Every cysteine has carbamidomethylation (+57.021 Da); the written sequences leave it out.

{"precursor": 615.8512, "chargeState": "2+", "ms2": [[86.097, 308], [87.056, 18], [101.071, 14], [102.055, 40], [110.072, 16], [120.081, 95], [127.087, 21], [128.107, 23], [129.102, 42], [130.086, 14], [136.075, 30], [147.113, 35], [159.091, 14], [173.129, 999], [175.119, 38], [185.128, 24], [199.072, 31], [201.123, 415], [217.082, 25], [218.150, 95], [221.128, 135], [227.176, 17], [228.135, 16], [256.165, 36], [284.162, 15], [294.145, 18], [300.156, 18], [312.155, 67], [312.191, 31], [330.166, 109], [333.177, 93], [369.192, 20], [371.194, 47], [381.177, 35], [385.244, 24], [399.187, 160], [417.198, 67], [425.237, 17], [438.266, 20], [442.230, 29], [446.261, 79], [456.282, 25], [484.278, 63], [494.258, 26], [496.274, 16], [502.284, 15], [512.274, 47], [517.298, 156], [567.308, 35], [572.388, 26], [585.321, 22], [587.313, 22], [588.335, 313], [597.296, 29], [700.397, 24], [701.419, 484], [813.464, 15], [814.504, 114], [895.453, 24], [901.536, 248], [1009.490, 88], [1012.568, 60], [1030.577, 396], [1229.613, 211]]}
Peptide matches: {"SIESIIAALDAK": "weak", "SIESIIAAIDAK": "weak"}
Mass alone cannot separate the I and L versions.
Precursor neutral mass: 1229.688 Da
Fragment ions under the best match:
m/z 86.097: L/I immonium
m/z 102.055: E immonium
m/z 129.102: y1-18
m/z 130.086: y1-17
m/z 147.113: y1
m/z 173.129: a2
m/z 185.128: int IA
m/z 199.072: int ES-18
m/z 201.123: b2
m/z 217.082: int ES
m/z 218.150: y2
m/z 227.176: int II
m/z 256.165: int IAA
m/z 300.156: int ALD
m/z 312.155: b3-18
m/z 330.166: b3
m/z 333.177: y3
m/z 371.194: int AALD
m/z 385.244: int SIIA
m/z 399.187: b4-18
m/z 417.198: b4
m/z 446.261: y4
m/z 512.274: b5-18
m/z 517.298: y5
m/z 588.335: y6
m/z 701.419: y7
m/z 814.504: y8
m/z 901.536: y9
m/z 1012.568: y10-18
m/z 1030.577: y10

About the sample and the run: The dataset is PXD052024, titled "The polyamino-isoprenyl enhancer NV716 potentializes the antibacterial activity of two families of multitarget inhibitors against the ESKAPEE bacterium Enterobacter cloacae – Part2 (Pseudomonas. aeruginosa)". The sample was obtained from Pseudomonas aeruginosa BWHPSA046. Experimental condition: strain: PAO1; material: total cell lysate; extract: streptavidin enrichment of desthiobiotin-clicked proteins. Protease for the digest: trypsin. The spectra were recorded on Q Exactive Plus. Fragments with a clear isotope pattern were recalculated as singly charged ions.